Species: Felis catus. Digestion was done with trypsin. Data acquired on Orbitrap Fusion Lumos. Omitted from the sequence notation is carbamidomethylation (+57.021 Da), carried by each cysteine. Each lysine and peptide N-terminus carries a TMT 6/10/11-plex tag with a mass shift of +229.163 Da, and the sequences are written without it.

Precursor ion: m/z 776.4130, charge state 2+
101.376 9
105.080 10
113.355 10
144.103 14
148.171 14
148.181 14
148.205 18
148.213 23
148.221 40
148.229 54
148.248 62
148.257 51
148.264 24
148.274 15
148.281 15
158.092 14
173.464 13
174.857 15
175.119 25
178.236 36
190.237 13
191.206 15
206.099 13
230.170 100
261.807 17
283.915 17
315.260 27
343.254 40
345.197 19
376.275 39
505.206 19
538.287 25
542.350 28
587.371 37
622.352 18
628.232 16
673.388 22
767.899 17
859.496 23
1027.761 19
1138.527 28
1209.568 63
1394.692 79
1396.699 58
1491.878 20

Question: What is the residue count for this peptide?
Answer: Residues: 12.

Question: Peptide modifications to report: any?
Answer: No, there is none to report.

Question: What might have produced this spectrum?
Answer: LAQMSVCSSLAR (confidence 0.99)

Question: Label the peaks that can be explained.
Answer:
158.092 y(1)-NH3
175.119 y(1)
230.170 cleaved tag
315.260 a(1)
343.254 b(1)
542.350 b(3)
673.388 b(4)
767.899 prec-NH3(2+)
859.496 b(6)
1138.527 y(10)
1209.568 y(11)

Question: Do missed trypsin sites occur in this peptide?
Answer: No site was missed.